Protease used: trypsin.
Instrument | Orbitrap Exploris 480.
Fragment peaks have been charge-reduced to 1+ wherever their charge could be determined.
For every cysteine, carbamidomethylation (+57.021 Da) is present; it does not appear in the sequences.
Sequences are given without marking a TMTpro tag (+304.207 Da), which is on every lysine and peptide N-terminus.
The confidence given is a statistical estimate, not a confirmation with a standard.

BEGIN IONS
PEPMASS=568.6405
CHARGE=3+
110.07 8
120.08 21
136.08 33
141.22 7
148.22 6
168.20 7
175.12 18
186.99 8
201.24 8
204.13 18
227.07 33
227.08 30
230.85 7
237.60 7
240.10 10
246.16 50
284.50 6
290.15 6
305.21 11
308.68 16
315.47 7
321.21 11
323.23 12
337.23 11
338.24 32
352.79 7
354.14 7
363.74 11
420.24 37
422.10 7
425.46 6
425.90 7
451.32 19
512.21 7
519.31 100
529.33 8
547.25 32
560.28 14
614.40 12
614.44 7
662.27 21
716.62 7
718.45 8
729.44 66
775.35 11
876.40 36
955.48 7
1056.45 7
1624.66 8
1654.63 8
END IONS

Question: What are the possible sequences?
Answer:
1. DVPLVTIDGEDAR (prob. 0.99)

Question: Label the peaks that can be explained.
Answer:
175.12 → y1
246.16 → y2
305.21 → cleaved tag
420.24 → b1
519.31 → b2
547.25 → y5
662.27 → y6
729.44 → b4
775.35 → y7
876.40 → y8

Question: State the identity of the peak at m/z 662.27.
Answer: m/z 662.27 = y6; the last 6 residues (DGEDAR), charge 1+.

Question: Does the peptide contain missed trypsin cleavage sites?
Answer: Missed cleavages: none.

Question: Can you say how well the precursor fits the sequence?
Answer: Compared with the calculated m/z (568.6427), the error amounts to -3.8 ppm.

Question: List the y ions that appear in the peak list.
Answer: y1, y2, y5, y6, y7 and y8.